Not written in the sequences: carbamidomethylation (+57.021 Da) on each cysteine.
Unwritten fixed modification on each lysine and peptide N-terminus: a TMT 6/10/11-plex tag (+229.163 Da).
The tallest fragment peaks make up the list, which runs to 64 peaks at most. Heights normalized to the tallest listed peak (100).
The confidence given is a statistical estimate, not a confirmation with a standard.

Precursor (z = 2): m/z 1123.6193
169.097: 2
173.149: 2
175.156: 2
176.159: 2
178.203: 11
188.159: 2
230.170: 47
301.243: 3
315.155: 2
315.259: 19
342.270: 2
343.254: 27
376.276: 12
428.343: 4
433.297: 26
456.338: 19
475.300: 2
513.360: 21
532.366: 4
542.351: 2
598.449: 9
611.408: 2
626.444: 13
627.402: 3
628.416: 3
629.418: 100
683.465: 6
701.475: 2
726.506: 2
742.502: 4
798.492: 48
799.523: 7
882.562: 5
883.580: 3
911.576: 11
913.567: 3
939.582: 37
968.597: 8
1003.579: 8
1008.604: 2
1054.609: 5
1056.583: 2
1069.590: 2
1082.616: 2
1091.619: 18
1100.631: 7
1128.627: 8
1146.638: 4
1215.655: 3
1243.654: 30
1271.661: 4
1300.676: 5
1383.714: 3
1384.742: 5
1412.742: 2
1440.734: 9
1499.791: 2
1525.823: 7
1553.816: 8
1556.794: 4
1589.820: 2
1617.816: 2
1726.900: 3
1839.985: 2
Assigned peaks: whole tag 230.17 | a1 315.26 | b1 343.25 | y1 376.28 | a2 428.34 | y2 433.30 | b2 456.34 | b3 513.36 | y3 532.37 | a4 598.45 | y4-18 611.41 | b4 626.44 | y4 629.42 | b5 683.47 | y5 742.50 | b6 798.49 | y6 799.52 | y7-64 882.56 | a7 883.58 | b7 911.58 | y8-64 939.58 | b8 968.60 | y8 1003.58 | y9-64 1054.61 | precursor-64(2+) 1091.62 | a9 1100.63 | b9 1128.63 | a10 1215.66 | b10 1243.65 | y11-64 1271.66 | b11 1300.68 | b12-64 1383.71 | y12-64 1384.74 | b13-64 1440.73 | b14-64 1553.82 | y14-64 1556.79 | a14 1589.82 | b14 1617.82 | y16-64 1726.90 | y17-64 1839.99
Peptide call: ILGLGDLGCN[Deamidated]GM[Oxidation]GIPVGK
Match probability: 0.99
Modified residues: deamidation on N10 and oxidation on M12
Elemental formula: C92[13C]8H170N22[15N]2O29S2
Bonds covered: 17 of 17
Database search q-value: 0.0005
Source protein: NADP-dependent malic enzyme (Me1, P06801)
Location: 156-173
Organism: Mus musculus
Residues whose order the peaks leave open: none

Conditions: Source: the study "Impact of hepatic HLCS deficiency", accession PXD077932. organism=Mus musculus. The sample: run type: fraction series; material: liver; genotype: Hlcs floxed; time: 24 h fasted; tmt mix: eGFP-injected control and iCre-injected Hlcs liver knockout; fraction: 11. The digestion used trypsin. The measurements used Orbitrap Fusion Lumos as the mass spectrometer and HCD for fragmentation.